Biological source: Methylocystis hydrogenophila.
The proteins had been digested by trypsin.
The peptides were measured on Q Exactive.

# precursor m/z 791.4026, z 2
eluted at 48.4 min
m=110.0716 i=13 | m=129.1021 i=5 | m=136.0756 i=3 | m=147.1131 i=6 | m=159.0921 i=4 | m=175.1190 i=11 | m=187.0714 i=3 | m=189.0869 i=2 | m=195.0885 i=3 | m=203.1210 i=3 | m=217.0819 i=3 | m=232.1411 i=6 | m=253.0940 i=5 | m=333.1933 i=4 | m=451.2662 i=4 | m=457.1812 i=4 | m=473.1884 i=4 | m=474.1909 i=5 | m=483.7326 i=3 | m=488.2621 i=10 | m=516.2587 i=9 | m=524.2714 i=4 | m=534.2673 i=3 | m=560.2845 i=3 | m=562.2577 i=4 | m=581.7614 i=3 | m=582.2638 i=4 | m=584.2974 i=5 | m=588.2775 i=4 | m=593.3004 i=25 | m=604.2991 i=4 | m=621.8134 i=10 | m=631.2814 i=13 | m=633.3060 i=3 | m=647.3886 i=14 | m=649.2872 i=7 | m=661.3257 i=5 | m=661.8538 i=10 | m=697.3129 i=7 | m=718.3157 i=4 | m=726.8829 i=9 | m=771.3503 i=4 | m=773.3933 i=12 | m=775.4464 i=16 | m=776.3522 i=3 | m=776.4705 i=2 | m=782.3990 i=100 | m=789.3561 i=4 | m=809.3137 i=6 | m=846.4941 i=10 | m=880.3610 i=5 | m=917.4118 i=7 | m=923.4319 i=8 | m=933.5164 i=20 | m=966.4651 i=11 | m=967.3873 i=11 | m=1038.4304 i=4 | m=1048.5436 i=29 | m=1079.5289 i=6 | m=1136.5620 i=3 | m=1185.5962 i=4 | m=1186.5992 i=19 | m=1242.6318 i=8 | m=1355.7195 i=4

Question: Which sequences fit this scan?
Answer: EPLGHDSAGAPVYLR
Confidence: very high, 99%

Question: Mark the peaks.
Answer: 110.0716 imm. H; 136.0756 imm. Y; 175.1190 y_1; 195.0885 int. GH; 253.0940 int. HD; 451.2662 y_3; 516.2587 b_5-H2O; 534.2673 b_5; 584.2974 y_11-H2O^2; 593.3004 y_11^2; 621.8134 y_12^2; 631.2814 b_6-H2O; 647.3886 y_5; 718.3157 b_7-H2O; 726.8829 y_14^2; 775.4464 y_7; 782.3990 precursor-H2O^2; 789.3561 b_8-H2O; 917.4118 b_10-H2O; 933.5164 y_9; 1048.5436 y_10; 1185.5962 y_11; 1242.6318 y_12

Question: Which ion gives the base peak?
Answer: Peak m/z 782.3990 -> precursor-H2O^2: the whole peptide after loss of water.

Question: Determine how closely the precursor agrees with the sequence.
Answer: The error is -2.6 ppm, given a calculated m/z of 791.4046.

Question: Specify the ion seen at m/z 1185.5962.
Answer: Peak m/z 1185.5962 -> y_11: the last 11 residues (HDSAGAPVYLR), charge 1+.